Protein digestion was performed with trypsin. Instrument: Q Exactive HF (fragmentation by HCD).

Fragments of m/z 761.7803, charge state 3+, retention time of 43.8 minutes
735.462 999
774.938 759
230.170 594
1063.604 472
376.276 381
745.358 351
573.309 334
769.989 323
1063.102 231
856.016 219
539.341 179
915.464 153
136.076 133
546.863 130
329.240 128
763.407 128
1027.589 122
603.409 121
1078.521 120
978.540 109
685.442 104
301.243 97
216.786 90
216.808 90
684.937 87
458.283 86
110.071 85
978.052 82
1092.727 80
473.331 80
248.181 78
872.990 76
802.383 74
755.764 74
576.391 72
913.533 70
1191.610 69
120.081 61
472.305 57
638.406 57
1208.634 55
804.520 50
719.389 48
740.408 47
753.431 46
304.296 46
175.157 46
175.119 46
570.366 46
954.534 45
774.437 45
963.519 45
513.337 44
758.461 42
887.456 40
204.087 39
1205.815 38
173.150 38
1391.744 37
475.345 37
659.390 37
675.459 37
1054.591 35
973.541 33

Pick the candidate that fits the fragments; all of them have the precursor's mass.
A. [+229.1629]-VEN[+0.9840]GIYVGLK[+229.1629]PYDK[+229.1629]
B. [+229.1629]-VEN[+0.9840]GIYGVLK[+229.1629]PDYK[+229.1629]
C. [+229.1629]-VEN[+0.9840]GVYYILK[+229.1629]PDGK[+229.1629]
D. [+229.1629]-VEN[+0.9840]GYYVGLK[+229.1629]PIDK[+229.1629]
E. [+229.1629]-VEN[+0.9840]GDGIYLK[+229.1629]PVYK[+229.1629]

(E)
Per candidate, the matched b and y ions number 8 for A, 10 for B, 8 for C, 8 for D and 23 for E.

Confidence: 99%
Annotated peaks: 735.46 y4 | 774.94 b10++ | 230.17 intact tag | 376.28 y1 | 745.36 b5 | 573.31 b3 | 769.99 y9++ | 856.02 y11++ | 539.34 y2 | 915.46 b7 | 136.08 imm Y | 546.86 y5++ | 329.24 b1 | 603.41 y6++ | 1078.52 b8 | 685.44 y7++ 13C | 301.24 a1 | 684.94 y7++ | 458.28 b2 | 978.05 y13++ | 1092.73 y5 | 802.38 b6 | 913.53 y12++ | 1191.61 b9 | 638.41 y3 | 954.53 b13++ | 1205.82 y6